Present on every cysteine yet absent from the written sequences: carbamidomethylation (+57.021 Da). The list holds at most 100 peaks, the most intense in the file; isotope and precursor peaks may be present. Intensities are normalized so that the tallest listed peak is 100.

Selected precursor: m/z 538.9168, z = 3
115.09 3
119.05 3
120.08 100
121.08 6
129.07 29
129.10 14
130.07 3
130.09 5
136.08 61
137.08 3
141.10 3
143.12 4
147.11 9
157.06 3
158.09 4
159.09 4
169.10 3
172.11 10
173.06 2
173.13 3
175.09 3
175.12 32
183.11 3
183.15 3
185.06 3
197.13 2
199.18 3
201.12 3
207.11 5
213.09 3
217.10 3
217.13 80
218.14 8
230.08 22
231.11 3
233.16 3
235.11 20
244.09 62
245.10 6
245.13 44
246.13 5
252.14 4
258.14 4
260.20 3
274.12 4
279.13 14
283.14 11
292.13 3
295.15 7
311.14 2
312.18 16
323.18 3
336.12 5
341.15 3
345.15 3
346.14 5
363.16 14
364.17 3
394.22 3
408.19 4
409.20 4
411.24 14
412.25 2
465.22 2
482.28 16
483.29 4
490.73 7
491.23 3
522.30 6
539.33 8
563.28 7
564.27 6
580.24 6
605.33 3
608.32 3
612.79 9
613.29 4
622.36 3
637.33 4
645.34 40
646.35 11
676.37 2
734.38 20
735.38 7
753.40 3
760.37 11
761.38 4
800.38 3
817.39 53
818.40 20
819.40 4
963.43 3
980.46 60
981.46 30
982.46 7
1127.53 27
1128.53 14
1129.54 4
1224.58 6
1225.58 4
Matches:
- AGDFPFYGDYAVHR (high)
Elemental formula: C76H99N19O21
Monoisotopic mass: 1613.7263 Da
Bond coverage: 12 of 13
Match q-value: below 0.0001
Species: Phaeodactylum tricornutum
Observed mass: 1613.729 Da
Order not fixed by the main ion series: A1-G2
Peak labels:
120.08: imm. F
217.13: int. FP-CO
244.09: b3
136.08: imm. Y
980.46: y8
817.39: y7
245.13: int. FP
645.34: y5
175.12: y1
981.46: y8 isotope
129.07: b2
1127.53: y9
235.11: int. YA
818.40: y7 isotope
482.28: y4
312.18: y2
1128.53: y9 isotope
411.24: y3
646.35: y5 isotope
283.14: int. FY-CO
760.37: y6
612.79: y10^2
218.14: int. FP-CO isotope
982.46: y8 2nd isotope
295.15: y2-NH3
490.73: y8^2
121.08: imm. F isotope
580.24: int. PFYGD
1224.58: y10
245.10: b3 isotope
564.27: y9^2
336.12: int. YGD
207.11: int. YA-CO
246.13: int. FP isotope
158.09: y1-NH3
613.29: y10^2 isotope
483.29: y4 isotope
819.40: y7 2nd isotope
761.38: y6 isotope
1225.58: y10 isotope
409.20: y7^2
1129.54: y9 2nd isotope
408.19: int. PFY
963.43: y8-NH3
323.18: y5^2
491.23: y8^2 isotope
137.08: imm. Y isotope
394.22: y3-NH3
173.06: int. GD
311.14: int. FY
412.25: y3 isotope
465.22: int. PFYG

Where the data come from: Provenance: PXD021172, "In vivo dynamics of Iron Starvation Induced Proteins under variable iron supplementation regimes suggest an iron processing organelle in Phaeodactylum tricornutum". This sample is of Phaeodactylum tricornutum origin. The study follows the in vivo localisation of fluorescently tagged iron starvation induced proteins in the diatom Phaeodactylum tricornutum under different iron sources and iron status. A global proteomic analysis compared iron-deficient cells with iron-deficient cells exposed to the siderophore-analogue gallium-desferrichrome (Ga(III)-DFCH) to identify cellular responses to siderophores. The sample: material: cells. Enzyme used for proteolysis: trypsin. Instrument: Q Exactive Plus.